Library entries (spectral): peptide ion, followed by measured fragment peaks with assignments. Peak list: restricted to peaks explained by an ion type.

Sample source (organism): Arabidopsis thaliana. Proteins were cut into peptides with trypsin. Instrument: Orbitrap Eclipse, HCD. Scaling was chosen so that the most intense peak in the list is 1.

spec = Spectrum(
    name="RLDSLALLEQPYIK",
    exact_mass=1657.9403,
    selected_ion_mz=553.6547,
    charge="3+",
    moz=np.array([102.055,130.086,136.075,147.112,157.132,185.128,199.180,215.139,227.175,233.130,240.098,243.134,258.108,260.196,261.123,328.688,374.209,385.216,472.252,520.312,557.339,585.335,628.376,631.346,648.372,656.372,741.458,759.405,769.455,777.413,882.542,890.499,1003.577]),
    i=np.array([0.03,0.05,0.06,0.11,0.03,0.06,0.06,0.05,0.05,0.06,0.06,0.05,0.05,0.08,0.14,0.06,0.09,0.07,0.16,0.46,0.06,0.37,0.18,0.20,0.11,1.00,0.20,0.06,0.85,0.46,0.11,0.30,0.08]),
    annotation=["imm(E)","y1-17","imm(Y)","y1","LA-28 internal","LA internal","LL-28 internal","LE-28 internal","LL internal","PY-28 internal","EQ-18 internal","LE internal","EQ internal","y2","PY internal","b6^2+","PYI internal","b3","b4","y4","a5","b5","a6","y5-17","y5","b6","a7","y6-18","b7","y6","b8","y7","y8"]
)
Probability: 0.99

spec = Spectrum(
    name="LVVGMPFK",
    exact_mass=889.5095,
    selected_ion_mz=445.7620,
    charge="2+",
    moz=np.array([84.081,86.096,104.052,120.080,129.102,147.112,185.164,213.160,217.133,245.128,294.180,373.226,391.234,522.276,579.297,678.364,777.433]),
    i=np.array([0.04,0.79,0.06,0.04,0.08,0.09,1.00,0.31,0.11,0.13,0.09,0.06,0.80,0.09,0.24,0.70,0.05]),
    annotation=["imm(K-17)","imm(L/I)","imm(M)","imm(F)","y1-18","y1","a2","b2","PF-28 internal","PF internal","y2","y3-18","y3","y4","y5","y6","y7"]
)
Probability: 0.99

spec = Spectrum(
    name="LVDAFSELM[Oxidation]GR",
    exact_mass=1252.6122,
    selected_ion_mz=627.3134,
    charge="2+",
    moz=np.array([120.080,175.118,185.164,213.159,328.186,644.339,708.332,791.404,855.397,862.442,926.440,977.467,1041.466,1140.533]),
    i=np.array([0.17,0.22,1.00,0.31,0.34,0.16,0.43,0.20,0.31,0.22,0.15,0.60,0.52,0.08]),
    annotation=["imm(F)","y1","a2","b2","b3","y6-64","y6","y7-64","y7","y8-64","y8","y9-64","y9","y10"]
)
Probability: 0.99

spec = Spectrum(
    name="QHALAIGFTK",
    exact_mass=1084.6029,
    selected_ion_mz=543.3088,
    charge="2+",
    moz=np.array([84.081,86.097,110.072,120.082,129.103,130.088,147.114,230.152,248.117,248.164,249.101,266.127,319.155,320.140,395.230,432.244,433.226,452.255,479.287,503.280,504.264,534.312,565.342,636.382,673.381,674.375,691.391,749.464,820.501]),
    i=np.array([0.15,0.31,0.22,0.40,0.23,0.16,0.36,0.07,0.36,0.34,0.84,0.10,0.09,0.58,0.11,0.07,0.34,0.53,0.24,0.11,0.34,1.00,0.23,0.51,0.15,0.16,0.08,0.36,0.68]),
    annotation=["imm(K-17)","imm(L/I)","imm(H)","imm(F)","y1-18","y1-17","y1","y2-18","b2-18","y2","b2-17","b2","b3-18","b3-17","y3","b4-18","b4-17","y4","y9^2+","b5-18","b5-17","parent-18^2+","y5","y6","b7-18","b7-17","b7","y7","y8"]
)
Probability: 0.99